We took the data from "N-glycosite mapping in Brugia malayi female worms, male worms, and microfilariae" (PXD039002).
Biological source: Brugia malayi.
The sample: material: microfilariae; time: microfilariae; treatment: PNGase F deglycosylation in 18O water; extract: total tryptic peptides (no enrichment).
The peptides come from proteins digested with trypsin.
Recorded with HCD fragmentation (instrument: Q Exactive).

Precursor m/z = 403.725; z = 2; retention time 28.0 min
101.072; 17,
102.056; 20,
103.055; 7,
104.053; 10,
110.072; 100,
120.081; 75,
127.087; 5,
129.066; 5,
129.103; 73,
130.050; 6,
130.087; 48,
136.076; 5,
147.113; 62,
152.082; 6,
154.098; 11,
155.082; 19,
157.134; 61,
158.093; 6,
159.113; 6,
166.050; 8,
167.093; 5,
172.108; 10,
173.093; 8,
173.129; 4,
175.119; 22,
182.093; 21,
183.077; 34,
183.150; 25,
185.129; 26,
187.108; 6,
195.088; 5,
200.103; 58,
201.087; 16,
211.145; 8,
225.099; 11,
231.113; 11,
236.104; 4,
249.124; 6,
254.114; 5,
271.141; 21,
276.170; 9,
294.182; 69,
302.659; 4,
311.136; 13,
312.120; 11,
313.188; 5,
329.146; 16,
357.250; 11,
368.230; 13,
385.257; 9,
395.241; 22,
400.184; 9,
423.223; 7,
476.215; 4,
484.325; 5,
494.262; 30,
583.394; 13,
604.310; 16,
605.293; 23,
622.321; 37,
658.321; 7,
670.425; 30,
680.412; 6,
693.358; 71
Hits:
1. IAQAEFK (99%)
Mods: none
Share of listed intensity explained: 65%
Cleavages seen: 6 of 6
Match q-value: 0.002
Measured neutral mass: 805.435 Da
Fragment matches:
101.072; 17 (imm Q),
102.056; 20 (imm E),
103.055; 7 (?),
104.053; 10 (?),
110.072; 100 (?),
120.081; 75 (imm F),
127.087; 5 (?),
129.066; 5 (?),
129.103; 73 (y1-H2O),
130.050; 6 (?),
130.087; 48 (y1-NH3),
136.076; 5 (?),
147.113; 62 (y1),
152.082; 6 (?),
154.098; 11 (?),
155.082; 19 (?),
157.134; 61 (a2),
158.093; 6 (?),
159.113; 6 (?),
166.050; 8 (?),
167.093; 5 (?),
172.108; 10 (internal AQ-CO),
173.093; 8 (internal AE-CO),
173.129; 4 (?),
175.119; 22 (?),
182.093; 21 (?),
183.077; 34 (internal AE-H2O),
183.150; 25 (?),
185.129; 26 (b2),
187.108; 6 (?),
195.088; 5 (?),
200.103; 58 (internal AQ),
201.087; 16 (internal AE),
211.145; 8 (?),
225.099; 11 (?),
231.113; 11 (?),
236.104; 4 (?),
249.124; 6 (?),
254.114; 5 (?),
271.141; 21 (internal AQA),
276.170; 9 (y2-H2O),
294.182; 69 (y2),
302.659; 4 (y5-H2O^2),
311.136; 13 (internal QAE-H2O),
312.120; 11 (?),
313.188; 5 (b3),
329.146; 16 (internal QAE),
357.250; 11 (?),
368.230; 13 (?),
385.257; 9 (?),
395.241; 22 (?),
400.184; 9 (internal AQAE),
423.223; 7 (y3),
476.215; 4 (internal QAEF),
484.325; 5 (?),
494.262; 30 (y4),
583.394; 13 (?),
604.310; 16 (y5-H2O),
605.293; 23 (y5-NH3),
622.321; 37 (y5),
658.321; 7 (?),
670.425; 30 (?),
680.412; 6 (?),
693.358; 71 (y6)
Likely interfering peptide: HSVVPIR, charge 2, m/z 404.25; its peaks: 175.119 -> y1, 225.099 -> b2, 385.257 -> y3, 484.325 -> y4, 583.394 -> y5, 670.425 -> y6